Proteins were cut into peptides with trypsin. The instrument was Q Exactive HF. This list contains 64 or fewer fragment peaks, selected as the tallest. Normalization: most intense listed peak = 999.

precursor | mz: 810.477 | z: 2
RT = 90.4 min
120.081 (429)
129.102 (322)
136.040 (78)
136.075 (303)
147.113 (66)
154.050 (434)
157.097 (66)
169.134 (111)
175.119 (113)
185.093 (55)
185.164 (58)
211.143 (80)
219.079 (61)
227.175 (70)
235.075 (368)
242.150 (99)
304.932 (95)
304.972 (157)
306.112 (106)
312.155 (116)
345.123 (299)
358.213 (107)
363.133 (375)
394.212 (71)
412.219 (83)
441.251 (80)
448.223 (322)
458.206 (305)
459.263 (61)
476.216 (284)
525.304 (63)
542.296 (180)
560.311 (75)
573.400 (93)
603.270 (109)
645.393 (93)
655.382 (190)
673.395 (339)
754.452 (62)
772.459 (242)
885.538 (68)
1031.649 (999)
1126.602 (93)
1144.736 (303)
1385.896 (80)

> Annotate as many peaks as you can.
y1 +K 147.113, y5 573.400, y9 1031.649, y10 +I 1144.736, b2 +SM[Oxidation] 235.075, b3 +A 306.112, b4 +G 363.133, b5 +L 476.216, y1-H2O 129.102, b4-H2O 345.123, b5-CH4SO 412.219, b5-H2O 458.206, b6-CH4SO 525.304, a5 448.223, internal IP 211.143, internal M[Oxidation]A 219.079, internal LI 227.175, internal AGL 242.150, internal PLF 358.213, internal PLFT 459.263, internal PLFTT 560.311, internal PLFTTL 673.395, immonium F 120.081

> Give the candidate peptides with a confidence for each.
SM[Oxidation]AGLIPLFTTLVLK, very high

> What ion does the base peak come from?
It is y9 at m/z 1031.649: the last 9 residues (PLFTTLVLK), charge 1+.

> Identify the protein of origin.
Mannosylglycerate hydrolase MGH1-like glycoside hydrolase domain-containing protein (DPMN_008827, A0A9D4MVV2), residues 684 to 698.

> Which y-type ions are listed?
y1, y5, y9 and y10.